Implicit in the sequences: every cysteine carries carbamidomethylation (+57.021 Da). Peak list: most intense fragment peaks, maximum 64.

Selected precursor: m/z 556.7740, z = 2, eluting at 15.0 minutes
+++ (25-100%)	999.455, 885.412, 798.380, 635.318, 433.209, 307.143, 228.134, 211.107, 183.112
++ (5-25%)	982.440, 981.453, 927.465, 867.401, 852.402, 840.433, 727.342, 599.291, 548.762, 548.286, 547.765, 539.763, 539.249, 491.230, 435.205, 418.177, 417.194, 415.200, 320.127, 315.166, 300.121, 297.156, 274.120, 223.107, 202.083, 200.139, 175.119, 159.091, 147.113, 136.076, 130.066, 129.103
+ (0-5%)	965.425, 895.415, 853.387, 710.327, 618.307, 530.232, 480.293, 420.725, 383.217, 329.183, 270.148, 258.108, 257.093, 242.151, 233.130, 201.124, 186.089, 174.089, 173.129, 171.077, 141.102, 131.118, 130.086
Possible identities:
  LNSYSLQCK, probability 99%
Modifications: only the fixed ones; Molecular formula: C47H77N13O16S; Explained intensity: 68%; Measured neutral mass: 1111.533 Da; Residues the ladder does not order: none
Peaks accounted for:
y1-H2O	129.103
y1-NH3	130.086
Imm-Y	136.076
y1	147.113
SL-CO internal	173.129
NS-CO internal	174.089
SL-H2O internal	183.112
a2	200.139
SL internal	201.124
NS internal	202.083
b2-NH3	211.107
b2	228.134
LQ internal	242.151
b3-H2O	297.156
y2	307.143
b3	315.166
SLQ internal	329.183
y3-H2O	417.194
y3-NH3	418.177
y3	435.205
y8-H2O++	491.230
precursor-H2O++	547.765
y4	548.286
y5	635.318
y6	798.380
y7-H2O	867.401
y7	885.412
y8-H2O	981.453
y8	999.455

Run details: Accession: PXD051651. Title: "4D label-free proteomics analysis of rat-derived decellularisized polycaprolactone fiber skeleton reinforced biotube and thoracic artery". The sample originates from Rattus norvegicus. Experimental condition: material: decellularized polycaprolactone fiber reinforced biotube. Cleaved with trypsin. Data were collected with HCD fragmentation on Orbitrap Fusion.